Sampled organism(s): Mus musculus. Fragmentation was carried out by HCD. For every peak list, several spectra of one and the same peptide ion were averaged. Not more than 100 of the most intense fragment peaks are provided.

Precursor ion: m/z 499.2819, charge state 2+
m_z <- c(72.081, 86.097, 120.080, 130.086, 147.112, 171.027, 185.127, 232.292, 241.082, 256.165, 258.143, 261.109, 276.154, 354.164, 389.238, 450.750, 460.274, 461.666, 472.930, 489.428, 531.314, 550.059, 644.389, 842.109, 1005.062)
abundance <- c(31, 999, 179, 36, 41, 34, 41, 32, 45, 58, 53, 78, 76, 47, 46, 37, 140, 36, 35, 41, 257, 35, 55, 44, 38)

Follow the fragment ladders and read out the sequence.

The precursor's neutral mass is 996.549 Da, given m/z 499.2819 and charge 2+.

The y-ion series, read from the C-terminus, with a start of 19.018 (water plus a proton):
y1 147.112: +128.094 = K
y2 276.154: +129.042 = E
y3 389.238: +113.084 = L/I
y4 460.274: +71.036 = A
y5 531.314: +71.040 = A
y6 644.389: +113.075 = L/I
Beyond the last y ion, up to the whole peptide (MH+): 353.17 = a gap, not read here

b fragments, read from the N-terminus, starting with one proton (1.007):
b2 241.082: +240.075 = maybe C + H; order not shown
b3 354.164: +113.082 = L/I

Result: <gap 240.075>LLAALEK, incomplete where a mass is shown. I and L are not distinguished.

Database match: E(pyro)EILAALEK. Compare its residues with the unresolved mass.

- E(pyro)E: calculated 240.075, observed 240.075
Calculated mass 996.549 Da; observed 996.549 Da.

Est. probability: 0.99
Explained peaks:
- y1, 147.112
- y2, 276.154
- y3, 389.238
- y4, 460.274
- y5, 531.314
- y6, 644.389
- b2, 241.082
- b3, 354.164
- y1-NH3, 130.086
- y2-H2O, 258.143
- internal-LA, 185.127
- internal-LAA, 256.165
- imm L/I, 86.097